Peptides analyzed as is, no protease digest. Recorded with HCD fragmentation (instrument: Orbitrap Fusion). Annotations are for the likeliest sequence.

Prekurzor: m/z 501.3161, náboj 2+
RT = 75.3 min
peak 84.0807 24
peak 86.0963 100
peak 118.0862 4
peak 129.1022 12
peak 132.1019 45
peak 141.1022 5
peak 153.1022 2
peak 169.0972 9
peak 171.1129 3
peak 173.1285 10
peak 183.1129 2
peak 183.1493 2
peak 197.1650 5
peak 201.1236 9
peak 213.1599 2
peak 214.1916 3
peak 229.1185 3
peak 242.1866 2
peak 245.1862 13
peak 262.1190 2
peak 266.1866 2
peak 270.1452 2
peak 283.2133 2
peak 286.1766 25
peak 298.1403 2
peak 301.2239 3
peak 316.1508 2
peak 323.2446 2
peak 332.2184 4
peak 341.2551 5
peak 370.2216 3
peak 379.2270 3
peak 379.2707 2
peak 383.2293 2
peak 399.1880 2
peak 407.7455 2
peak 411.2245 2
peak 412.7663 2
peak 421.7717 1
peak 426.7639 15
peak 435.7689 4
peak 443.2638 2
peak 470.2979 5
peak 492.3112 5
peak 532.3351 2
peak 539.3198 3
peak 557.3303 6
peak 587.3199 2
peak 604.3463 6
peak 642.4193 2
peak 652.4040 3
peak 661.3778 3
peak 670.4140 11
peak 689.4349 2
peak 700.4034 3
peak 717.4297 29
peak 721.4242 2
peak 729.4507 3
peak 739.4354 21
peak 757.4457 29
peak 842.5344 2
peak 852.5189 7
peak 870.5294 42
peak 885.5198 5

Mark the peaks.
132.10 is y1 +L; 245.19 is y2 +L; 332.22 is y3 +S; 532.34 is y5 +SL; 661.38 is y6 +E; 242.19 is b2 +KI; 341.26 is b3 +V; 470.30 is b4 +E; 557.33 is b5 +S; 670.41 is b6 +L; 757.45 is b7 +S; 379.23 is b7^2; 870.53 is b8 +L; 435.77 is b8^2; 323.24 is b3-H2O; 539.32 is b5-H2O; 652.40 is b6-H2O; 739.44 is b7-H2O; 370.22 is b7-H2O^2; 852.52 is b8-H2O; 426.76 is b8-H2O^2; 214.19 is a2; 642.42 is a6; 729.45 is a7; 842.53 is a8; 492.31 is precursor-H2O^2; 173.13 is SL-CO internal; 183.11 is SL-H2O internal; 201.12 is SL internal; 213.16 is IV internal; 229.12 is VE internal; 298.14 is VES-H2O internal; 316.15 is VES internal; 84.08 is immonium K-NH3; 86.10 is immonium L/I

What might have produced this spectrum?
KIVESLSLL, 0.99
Probable co-eluting peptide: KTFNLIPAV [z=2] - 118.09 is y1; 286.18 is y3; 604.35 is b5; 717.43 is b6; 885.52 is b8